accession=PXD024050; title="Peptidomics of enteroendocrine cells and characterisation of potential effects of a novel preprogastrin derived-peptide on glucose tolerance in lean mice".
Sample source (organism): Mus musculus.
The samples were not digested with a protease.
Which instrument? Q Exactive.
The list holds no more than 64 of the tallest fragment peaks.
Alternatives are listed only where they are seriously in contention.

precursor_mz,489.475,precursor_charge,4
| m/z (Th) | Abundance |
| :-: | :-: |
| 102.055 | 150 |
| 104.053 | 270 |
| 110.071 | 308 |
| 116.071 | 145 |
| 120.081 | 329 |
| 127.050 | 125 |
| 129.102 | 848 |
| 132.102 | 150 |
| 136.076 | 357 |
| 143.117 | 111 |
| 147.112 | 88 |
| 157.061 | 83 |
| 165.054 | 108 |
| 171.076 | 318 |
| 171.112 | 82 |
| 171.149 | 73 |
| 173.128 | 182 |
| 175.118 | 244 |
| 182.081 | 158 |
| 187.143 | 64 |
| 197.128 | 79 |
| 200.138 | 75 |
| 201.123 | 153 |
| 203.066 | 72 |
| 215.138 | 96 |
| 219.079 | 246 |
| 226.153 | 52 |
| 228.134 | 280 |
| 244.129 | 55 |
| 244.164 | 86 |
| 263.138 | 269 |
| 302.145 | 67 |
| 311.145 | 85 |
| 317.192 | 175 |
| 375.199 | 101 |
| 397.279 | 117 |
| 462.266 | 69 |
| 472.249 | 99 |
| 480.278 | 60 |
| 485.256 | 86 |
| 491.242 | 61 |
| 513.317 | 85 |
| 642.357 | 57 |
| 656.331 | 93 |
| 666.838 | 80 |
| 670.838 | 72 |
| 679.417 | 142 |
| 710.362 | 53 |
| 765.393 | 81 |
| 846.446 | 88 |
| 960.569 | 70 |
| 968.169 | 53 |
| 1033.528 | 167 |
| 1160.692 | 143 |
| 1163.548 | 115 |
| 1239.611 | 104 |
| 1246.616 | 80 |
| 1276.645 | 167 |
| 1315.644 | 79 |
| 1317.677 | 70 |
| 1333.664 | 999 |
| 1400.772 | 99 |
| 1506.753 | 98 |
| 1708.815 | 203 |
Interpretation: DMSDSGKLESLQHHEEL, fairly high, 90%
Chemical formula: C80H127N23O32S
Share of listed intensity explained: 15%
Cleavages seen: 4 of 16
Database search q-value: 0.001
Protein's organism: Mus musculus
Ion assignments:
132.10 → y1
710.36 → y12++
1506.75 → y13
1708.82 → y15
219.08 → a2
102.06 → imm. E
104.05 → imm. M
110.07 → imm. H